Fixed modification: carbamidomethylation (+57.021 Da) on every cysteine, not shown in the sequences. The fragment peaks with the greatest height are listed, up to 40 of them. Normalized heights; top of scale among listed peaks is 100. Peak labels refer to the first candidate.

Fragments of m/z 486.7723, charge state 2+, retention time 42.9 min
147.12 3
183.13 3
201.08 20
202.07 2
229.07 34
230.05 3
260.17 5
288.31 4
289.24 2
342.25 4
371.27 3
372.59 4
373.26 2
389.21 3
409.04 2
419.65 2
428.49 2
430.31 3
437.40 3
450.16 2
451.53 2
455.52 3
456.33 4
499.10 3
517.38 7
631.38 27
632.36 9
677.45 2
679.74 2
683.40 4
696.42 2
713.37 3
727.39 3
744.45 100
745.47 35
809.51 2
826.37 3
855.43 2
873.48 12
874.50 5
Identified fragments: 147.12 is y1 +K, 260.17 is y2 +L, 389.21 is y3 +E, 517.38 is y4 +Q, 631.38 is y5 +N, 744.45 is y6 +L, 873.48 is y7 +E, 437.40 is y7++, 229.07 is b2 +VE, 342.25 is b3 +L, 456.33 is b4 +N, 713.37 is b6 +QE, 826.37 is b7 +L, 371.27 is y3-H2O, 727.39 is y6-NH3, 855.43 is y7-H2O, 696.42 is b6-NH3, 809.51 is b7-NH3, 201.08 is a2, 632.36 is y5 iso1, 745.47 is y6 iso1, 874.50 is y7 iso1
Putative peptide: VELNQELK
Certainty: 99%
Lower-ranked matches: -
PTMs: none | Elemental formula: C42H73N11O15 | Mass error: +1.3 ppm | Intensity explained: 86% | Bond coverage: 7 of 7 | Protein: ABC transporter ATP-binding protein (FEF30_03095, A0ABD4SWB8) | Measured neutral mass: 971.530 Da

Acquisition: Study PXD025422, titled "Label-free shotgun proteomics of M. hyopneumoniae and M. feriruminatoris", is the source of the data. The study covers Mesomycoplasma hyopneumoniae 232 and Mycoplasma feriruminatoris. Sample details: strain: 232; material: cells; medium: Hayflick medium without glucose with 0.5% sodium pyruvate; time: 48 h growth. Digested with trypsin. Instrument and fragmentation method: LTQ Orbitrap Velos, CID. MS2 resolution: low (0.5 m/z tolerance).